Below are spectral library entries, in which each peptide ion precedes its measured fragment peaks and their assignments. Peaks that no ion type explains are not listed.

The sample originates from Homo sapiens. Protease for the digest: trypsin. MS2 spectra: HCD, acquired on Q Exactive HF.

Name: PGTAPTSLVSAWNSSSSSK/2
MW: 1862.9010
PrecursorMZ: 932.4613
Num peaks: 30
129.102 17 y1-H2O
147.114 14 y1
155.081 41 b2
159.077 10 internal GT
169.098 11 internal AP
171.112 10 internal PT-CO
199.108 12 internal PT
212.103 25 internal GTA-H2O
230.115 12 internal GTA
238.118 61 b3-H2O
256.129 100 b3
299.171 34 a4
309.156 62 b4-H2O
321.175 14 y3
327.166 48 b4
399.221 12 internal PTSL
408.208 13 y4
495.241 29 y5
582.275 20 y6
696.317 34 y7
707.359 12 b8-H2O
824.443 14 b9
882.393 38 y8
953.430 15 y9
1040.464 85 y10
1121.510 11 y11-H2O
1139.537 53 y11
1252.598 11 y12
1339.650 16 y13
1537.739 69 y15
ID confidence: 99%

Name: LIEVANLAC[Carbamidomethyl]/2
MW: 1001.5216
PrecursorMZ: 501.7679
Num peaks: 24
72.081 16 Imm-V
84.045 5 Imm-E-H2O
86.097 100 Imm-L/I
87.056 3 Imm-N
102.055 5 Imm-E
133.043 22 Imm-C(cam)
143.117 4 internal VA-CO
171.112 3 internal VA
179.048 98 y1
185.128 9 internal LA
186.087 8 internal AN
199.181 33 a2
200.139 4 internal NL-CO
227.176 16 b2
228.134 4 internal NL
243.134 6 internal IE
250.085 15 y2
299.171 11 internal ANL
300.153 3 internal EVA
342.202 3 internal IEV
356.217 9 b3
455.285 4 b4
526.322 4 b5
640.367 3 b6
ID confidence: 99%